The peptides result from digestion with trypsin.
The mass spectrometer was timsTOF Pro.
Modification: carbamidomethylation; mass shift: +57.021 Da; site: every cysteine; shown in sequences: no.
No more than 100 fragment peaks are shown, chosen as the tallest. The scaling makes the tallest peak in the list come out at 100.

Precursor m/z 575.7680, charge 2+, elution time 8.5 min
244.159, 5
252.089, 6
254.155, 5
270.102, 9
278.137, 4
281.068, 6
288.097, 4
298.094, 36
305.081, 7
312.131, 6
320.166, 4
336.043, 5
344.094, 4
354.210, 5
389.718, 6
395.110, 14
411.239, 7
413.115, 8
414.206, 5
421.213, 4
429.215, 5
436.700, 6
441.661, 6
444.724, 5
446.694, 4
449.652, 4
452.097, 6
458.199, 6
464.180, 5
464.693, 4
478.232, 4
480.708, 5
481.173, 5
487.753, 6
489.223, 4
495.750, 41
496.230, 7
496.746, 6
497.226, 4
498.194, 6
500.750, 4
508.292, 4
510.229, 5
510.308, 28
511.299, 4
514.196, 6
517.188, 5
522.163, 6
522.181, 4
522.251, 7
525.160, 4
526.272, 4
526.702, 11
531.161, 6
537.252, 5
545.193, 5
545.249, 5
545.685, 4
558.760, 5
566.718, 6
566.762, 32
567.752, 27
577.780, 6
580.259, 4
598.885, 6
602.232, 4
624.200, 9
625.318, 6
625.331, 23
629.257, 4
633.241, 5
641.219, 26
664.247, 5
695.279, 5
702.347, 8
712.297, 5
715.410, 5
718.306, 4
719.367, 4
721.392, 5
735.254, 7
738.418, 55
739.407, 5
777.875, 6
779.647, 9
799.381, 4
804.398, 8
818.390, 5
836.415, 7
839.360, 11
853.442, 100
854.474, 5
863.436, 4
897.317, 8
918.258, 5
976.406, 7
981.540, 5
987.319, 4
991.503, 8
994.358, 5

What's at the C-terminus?
R = arginine.

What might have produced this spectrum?
CHDLDVVHR (99%)

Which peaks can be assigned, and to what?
[(270.102, "a2"), (298.094, "b2"), (395.110, "b3-H2O"), (411.239, "y3"), (413.115, "b3"), (495.750, "y8++"), (510.308, "y4"), (566.762, "parent-H2O++"), (625.331, "y5"), (641.219, "b5"), (721.392, "y6-NH3"), (738.418, "y6"), (836.415, "y7-NH3"), (839.360, "b7"), (853.442, "y7"), (976.406, "b8")]

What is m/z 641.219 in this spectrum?
m/z 641.219 represents b5, namely the first 5 residues (CHDLD), charge 1+.

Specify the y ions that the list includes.
y3, y4, y5, y6, y7 and y8.